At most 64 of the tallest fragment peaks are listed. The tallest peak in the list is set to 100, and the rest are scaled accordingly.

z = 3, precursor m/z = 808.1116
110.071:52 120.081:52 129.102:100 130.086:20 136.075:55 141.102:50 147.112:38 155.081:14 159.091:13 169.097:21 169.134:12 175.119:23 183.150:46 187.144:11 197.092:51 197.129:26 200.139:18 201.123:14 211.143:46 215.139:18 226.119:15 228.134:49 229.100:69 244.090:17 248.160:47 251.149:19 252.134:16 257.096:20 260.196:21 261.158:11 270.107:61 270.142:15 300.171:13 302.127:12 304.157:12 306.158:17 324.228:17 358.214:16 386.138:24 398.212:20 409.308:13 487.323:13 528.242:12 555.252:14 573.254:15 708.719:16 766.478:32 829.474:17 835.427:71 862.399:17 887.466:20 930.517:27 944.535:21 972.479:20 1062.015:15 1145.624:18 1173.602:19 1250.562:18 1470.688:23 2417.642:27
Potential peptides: {"SNKPLIIPGDLTNETDVQNIIK": 0.90}
Mods: none
Calculated mass: 2421.3115 Da
Bond coverage: 8 of 21
Organism: Apis mellifera
Neutral mass: 2421.313 Da
Marked peaks:
129.10 y1-H2O
130.09 y1-NH3
147.11 y1
187.14 y3++
260.20 y2
487.32 y4
766.48 b7
829.47 y7
930.52 y8
1173.60 y10

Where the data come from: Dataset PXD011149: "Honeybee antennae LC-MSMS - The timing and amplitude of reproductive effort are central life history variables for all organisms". The sample analysed here came from Apis mellifera. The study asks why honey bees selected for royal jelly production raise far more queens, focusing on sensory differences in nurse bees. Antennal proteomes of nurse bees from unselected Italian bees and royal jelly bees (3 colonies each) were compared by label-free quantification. The proteins were cleaved with trypsin. Data were collected on Q Exactive.